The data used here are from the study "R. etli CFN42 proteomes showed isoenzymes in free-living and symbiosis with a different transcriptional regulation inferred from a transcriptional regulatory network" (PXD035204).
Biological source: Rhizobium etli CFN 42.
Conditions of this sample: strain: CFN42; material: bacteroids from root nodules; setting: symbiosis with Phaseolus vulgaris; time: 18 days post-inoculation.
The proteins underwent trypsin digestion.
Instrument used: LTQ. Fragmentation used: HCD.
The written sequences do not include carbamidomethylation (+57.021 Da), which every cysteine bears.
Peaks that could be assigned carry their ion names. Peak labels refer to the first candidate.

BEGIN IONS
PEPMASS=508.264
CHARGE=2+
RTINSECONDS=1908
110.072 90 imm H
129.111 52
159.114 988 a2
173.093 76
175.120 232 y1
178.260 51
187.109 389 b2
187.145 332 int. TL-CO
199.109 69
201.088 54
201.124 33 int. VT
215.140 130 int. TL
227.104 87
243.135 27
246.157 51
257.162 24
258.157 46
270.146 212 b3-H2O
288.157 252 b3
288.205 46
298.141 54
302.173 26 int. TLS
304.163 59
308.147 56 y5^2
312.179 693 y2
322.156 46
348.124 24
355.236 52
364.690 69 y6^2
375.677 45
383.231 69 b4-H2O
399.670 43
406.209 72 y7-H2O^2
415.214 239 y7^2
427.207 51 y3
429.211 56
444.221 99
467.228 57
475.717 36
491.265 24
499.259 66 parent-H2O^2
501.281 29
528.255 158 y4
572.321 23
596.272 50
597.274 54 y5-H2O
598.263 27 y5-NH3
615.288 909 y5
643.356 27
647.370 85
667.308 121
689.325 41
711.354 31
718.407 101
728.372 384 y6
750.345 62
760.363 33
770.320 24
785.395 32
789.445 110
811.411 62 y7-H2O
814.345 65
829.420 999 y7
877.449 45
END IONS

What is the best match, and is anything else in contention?
* SVTLSTDHR - 99%

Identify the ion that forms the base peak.
m/z 829.420 is identified as y7, representing the last 7 residues (TLSTDHR), charge 1+.

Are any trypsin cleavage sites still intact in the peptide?
Count: 0.

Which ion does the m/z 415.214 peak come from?
m/z 415.214 is identified as y7^2, representing the last 7 residues (TLSTDHR), charge 2+.

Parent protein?
Acetyltransferase component of pyruvate dehydrogenase complex (pdhB, Q2K8W5), residues 416 to 424.